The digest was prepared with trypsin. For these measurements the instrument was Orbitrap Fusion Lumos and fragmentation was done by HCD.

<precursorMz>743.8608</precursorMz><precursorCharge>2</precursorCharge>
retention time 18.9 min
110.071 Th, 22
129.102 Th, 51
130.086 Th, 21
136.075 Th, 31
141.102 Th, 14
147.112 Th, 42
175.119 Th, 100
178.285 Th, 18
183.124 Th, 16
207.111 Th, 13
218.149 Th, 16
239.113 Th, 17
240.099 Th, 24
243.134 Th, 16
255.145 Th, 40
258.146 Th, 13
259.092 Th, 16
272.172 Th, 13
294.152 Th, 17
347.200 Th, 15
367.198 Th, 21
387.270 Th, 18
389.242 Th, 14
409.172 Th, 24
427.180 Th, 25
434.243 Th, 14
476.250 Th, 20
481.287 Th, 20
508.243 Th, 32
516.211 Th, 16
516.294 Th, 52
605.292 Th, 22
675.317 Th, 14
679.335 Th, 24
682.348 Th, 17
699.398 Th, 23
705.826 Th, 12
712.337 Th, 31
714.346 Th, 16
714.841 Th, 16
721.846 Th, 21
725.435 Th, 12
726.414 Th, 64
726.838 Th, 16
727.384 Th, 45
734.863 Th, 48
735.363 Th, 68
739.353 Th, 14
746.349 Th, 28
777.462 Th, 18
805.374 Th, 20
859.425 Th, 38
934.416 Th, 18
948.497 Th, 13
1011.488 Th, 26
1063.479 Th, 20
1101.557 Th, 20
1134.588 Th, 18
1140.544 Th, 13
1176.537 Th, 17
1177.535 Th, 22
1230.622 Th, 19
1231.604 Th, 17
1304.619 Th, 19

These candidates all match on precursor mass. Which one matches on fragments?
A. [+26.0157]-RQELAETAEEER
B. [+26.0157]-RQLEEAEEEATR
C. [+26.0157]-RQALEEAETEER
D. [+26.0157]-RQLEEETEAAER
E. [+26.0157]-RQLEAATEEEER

Candidate B.

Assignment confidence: 85%
Fragment assignments: 175.119 is y1 +R; 347.200 is y3 +AT; 476.250 is y4 +E; 605.292 is y5 +E; 805.374 is y7 +AE; 934.416 is y8 +E; 1176.537 is y10 +LE; 1304.619 is y11 +Q; 183.124 is b1 +[+26.0157]-R; 682.348 is b5; 1011.488 is b8 +AEE; 294.152 is b2-NH3; 734.863 is precursor-H2O++; 735.363 is precursor-H2O++ 13C; 1177.535 is y10 13C